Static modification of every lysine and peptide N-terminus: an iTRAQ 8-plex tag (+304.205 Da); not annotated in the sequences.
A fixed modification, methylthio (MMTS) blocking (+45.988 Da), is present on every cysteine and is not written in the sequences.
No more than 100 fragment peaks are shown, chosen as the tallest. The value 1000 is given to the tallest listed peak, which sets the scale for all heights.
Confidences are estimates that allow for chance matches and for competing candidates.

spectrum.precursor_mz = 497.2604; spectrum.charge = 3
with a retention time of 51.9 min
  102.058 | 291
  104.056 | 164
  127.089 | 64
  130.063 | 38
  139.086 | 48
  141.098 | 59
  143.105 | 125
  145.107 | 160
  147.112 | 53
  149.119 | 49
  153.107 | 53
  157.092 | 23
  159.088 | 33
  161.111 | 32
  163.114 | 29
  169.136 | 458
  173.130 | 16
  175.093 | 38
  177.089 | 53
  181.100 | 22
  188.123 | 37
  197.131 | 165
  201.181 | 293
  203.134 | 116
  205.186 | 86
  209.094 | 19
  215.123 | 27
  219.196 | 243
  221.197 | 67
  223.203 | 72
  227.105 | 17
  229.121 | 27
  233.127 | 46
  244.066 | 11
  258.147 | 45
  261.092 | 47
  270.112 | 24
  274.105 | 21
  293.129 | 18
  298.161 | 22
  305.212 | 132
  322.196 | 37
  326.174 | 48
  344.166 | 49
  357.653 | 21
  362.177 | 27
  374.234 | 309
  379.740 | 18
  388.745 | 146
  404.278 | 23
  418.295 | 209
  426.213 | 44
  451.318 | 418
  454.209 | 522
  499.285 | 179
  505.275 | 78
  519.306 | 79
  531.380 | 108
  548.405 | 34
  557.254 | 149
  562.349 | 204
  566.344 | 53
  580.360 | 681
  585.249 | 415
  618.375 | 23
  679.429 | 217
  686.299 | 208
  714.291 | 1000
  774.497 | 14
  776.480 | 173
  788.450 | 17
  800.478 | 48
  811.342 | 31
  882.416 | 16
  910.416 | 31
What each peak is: y1 +K = 451.318 | y2 +E = 580.360 | y3 +V = 679.429 | y4 +P = 776.480 | y4++ = 388.745 | b1 +C = 454.209 | b2 +M = 585.249 | b3 +E = 714.291 | b4 +P = 811.342 | b5 +V = 910.416 | y2-H2O = 562.349 | y4-H2O++ = 379.740 | a1 = 426.213 | a2 = 557.254 | a3 = 686.299 | a5 = 882.416 | int. EP-H2O = 209.094 | int. EP = 227.105 | int. ME = 261.092 | tag ion = 305.212
Likeliest peptide: CMEPVEK
Confidence: 99%
Not ruled out: none in contention
Modified residues: only the fixed ones; Elemental formula: C49[13C]14H108N14[15N]2O18S3; Precursor error: -0.4 ppm; Bonds covered: 6 of 6; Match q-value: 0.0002; Observed mass: 1488.759 Da

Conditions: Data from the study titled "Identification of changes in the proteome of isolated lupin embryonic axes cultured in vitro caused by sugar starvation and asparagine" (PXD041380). Species listed for the study: Lupinus albus and Lupinus mutabilis. Experimental condition: material: embryonic axes; time: 96 h in vitro culture; medium: Heller medium. Proteolysis: trypsin. The measurements were made on Q Exactive.